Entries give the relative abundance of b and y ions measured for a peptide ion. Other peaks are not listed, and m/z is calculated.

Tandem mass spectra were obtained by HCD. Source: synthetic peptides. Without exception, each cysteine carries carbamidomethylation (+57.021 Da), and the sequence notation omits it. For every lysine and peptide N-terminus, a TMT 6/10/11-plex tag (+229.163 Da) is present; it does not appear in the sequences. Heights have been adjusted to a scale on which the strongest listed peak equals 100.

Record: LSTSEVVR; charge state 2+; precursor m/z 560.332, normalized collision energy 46
175.119 100 <y1>
274.187 10 <y2>
343.254 21 <b1>
373.256 17 <y3>
389.209 2 <y7++>
430.286 13 <b2>
502.298 3 <y4>
531.334 17 <b3>
589.330 6 <y5>
618.366 31 <b4>
690.378 4 <y6>
747.409 73 <b5>
777.410 13 <y7>
846.477 10 <b6>

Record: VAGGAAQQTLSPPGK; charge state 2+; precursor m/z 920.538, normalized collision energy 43
329.239 59 <b1>
376.276 26 <y1>
400.276 33 <b2>
433.297 20 <y2>
457.297 20 <b3>
514.319 38 <b4>
530.350 73 <y3>
585.356 59 <b5>
627.403 100 <y4>
656.393 37 <b6>
714.435 18 <y5>
784.451 26 <b7>
827.519 2 <y6>
912.510 16 <b8>
928.567 2 <y7>
1013.558 9 <b9>
1126.642 3 <b10>
1213.674 2 <b11>

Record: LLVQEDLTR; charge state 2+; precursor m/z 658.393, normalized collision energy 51
175.119 87 <y1>
276.167 13 <y2>
343.254 100 <b1>
389.251 43 <y3>
456.338 89 <b2>
504.278 8 <y4>
555.407 34 <b3>
633.320 2 <y5>
683.465 9 <b4>
761.379 2 <y6>
812.508 2 <b5>
860.447 2 <y7>
927.535 4 <b6>
973.531 1 <y8>

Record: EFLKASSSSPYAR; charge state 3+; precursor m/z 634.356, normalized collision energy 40
175.119 100 <y1>
246.156 12 <y2>
359.213 57 <b1>
409.219 4 <y3>
488.815 33 <b4++>
506.272 56 <y4>
524.334 19 <b5++>
567.850 17 <b6++>
593.304 8 <y5>
611.366 19 <b7++>
619.365 24 <b3>
641.851 15 <y10++>
654.882 28 <b8++>
680.336 11 <y6>
698.393 64 <y11++>
767.368 13 <y7>
771.927 23 <y12++>
828.456 10 <b11++>
854.400 29 <y8>
863.974 15 <b12++>
925.437 39 <y9>
1282.695 5 <y10>

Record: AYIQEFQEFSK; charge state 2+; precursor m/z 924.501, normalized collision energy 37
301.207 73 <b1>
376.276 34 <y1>
463.308 37 <y2>
464.271 100 <b2>
577.355 51 <b3>
610.376 40 <y3>
705.413 39 <b4>
739.419 26 <y4>
834.456 45 <b5>
867.477 19 <y5>
981.524 18 <b6>
1014.546 25 <y6>
1109.583 15 <b7>
1143.588 15 <y7>
1238.625 15 <b8>
1271.647 15 <y8>
1384.731 9 <y9>
1385.694 8 <b9>
1472.726 2 <b10>
1547.794 7 <y10>

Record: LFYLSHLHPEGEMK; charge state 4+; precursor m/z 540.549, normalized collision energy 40
343.254 28 <b1>
376.276 100 <y1>
460.241 13 <y6++>
490.323 49 <b2>
495.784 21 <b6++>
507.316 42 <y2>
552.326 12 <b7++>
620.856 13 <b8++>
636.359 8 <y3>
653.386 46 <b3>
693.380 47 <y4>
733.903 6 <b10++>
762.414 6 <b11++>
766.470 9 <b4>
822.423 21 <y5>
853.502 23 <b5>
919.476 34 <y6>
990.561 9 <b6>
1103.645 12 <b7>

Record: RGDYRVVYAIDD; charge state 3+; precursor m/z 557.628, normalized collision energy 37
134.045 23 <y1>
249.072 31 <y2>
279.664 16 <b3++>
386.271 4 <b1>
439.246 9 <b5++>
488.780 6 <b6++>
538.314 20 <b7++>
558.320 57 <b3>
619.846 63 <b8++>
655.364 100 <b9++>
711.906 12 <b10++>
721.383 3 <b4>
769.420 13 <b11++>

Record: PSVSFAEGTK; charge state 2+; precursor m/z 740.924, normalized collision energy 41
327.223 2 <b1>
376.276 62 <y1>
414.255 100 <b2>
477.323 25 <y2>
513.323 52 <b3>
534.345 79 <y3>
600.355 71 <b4>
663.387 35 <y4>
734.425 36 <y5>
747.424 42 <b5>
818.461 33 <b6>
881.493 22 <y6>
947.504 28 <b7>
968.525 36 <y7>
1004.525 12 <b8>
1067.593 8 <y8>
1105.573 6 <b9>
1154.625 6 <y9>

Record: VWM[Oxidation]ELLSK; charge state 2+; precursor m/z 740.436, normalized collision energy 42
329.239 100 <b1>
376.276 35 <y1>
463.308 45 <y2>
515.318 24 <b2>
576.392 21 <y3>
662.353 2 <b3>
689.476 13 <y4>
791.396 3 <b4>
818.518 8 <y5>
904.480 2 <b5>
1017.564 1 <b6>

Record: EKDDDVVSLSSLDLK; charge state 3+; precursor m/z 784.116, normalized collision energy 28
358.739 1 <b2++>
359.213 2 <b1>
376.276 43 <y1>
402.755 1 <y5++>
416.252 27 <b3++>
473.766 44 <b4++>
489.360 57 <y2>
502.813 2 <y7++>
531.279 100 <b5++>
546.329 1 <y8++>
580.814 54 <b6++>
604.387 49 <y3>
630.348 82 <b7++>
673.864 64 <b8++>
717.471 23 <y4>
730.406 51 <b9++>
760.424 5 <y12++>
804.503 35 <y5>
817.438 22 <b11++>
817.938 11 <y13++>
873.980 18 <b12++>
891.535 40 <y6>
931.493 25 <b13++>
988.035 4 <b14++>
996.567 2 <y14++>
1004.619 8 <y7>
1091.651 16 <y8>
1160.620 2 <b6>
1190.719 5 <y9>
1259.688 4 <b7>
1289.788 6 <y10>
1404.815 2 <y11>

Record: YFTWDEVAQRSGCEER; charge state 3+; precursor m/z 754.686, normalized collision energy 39
175.119 100 <y1>
304.162 97 <y2>
393.234 51 <b1>
433.204 6 <y3>
447.198 3 <y7++>
511.228 4 <y8++>
540.302 30 <b2>
546.746 6 <y9++>
593.235 4 <y4>
596.280 28 <y10++>
641.350 39 <b3>
650.256 14 <y5>
660.802 66 <y11++>
718.315 5 <y12++>
737.288 30 <y6>
763.385 4 <b10++>
806.901 1 <b11++>
811.355 5 <y13++>
827.429 8 <b4>
861.879 7 <y14++>
915.428 3 <b13++>
935.413 11 <y15++>
942.456 41 <b5>
979.949 8 <b14++>
1044.470 9 <b15++>
1071.499 25 <b6>
1170.567 4 <b7>
1241.604 2 <b8>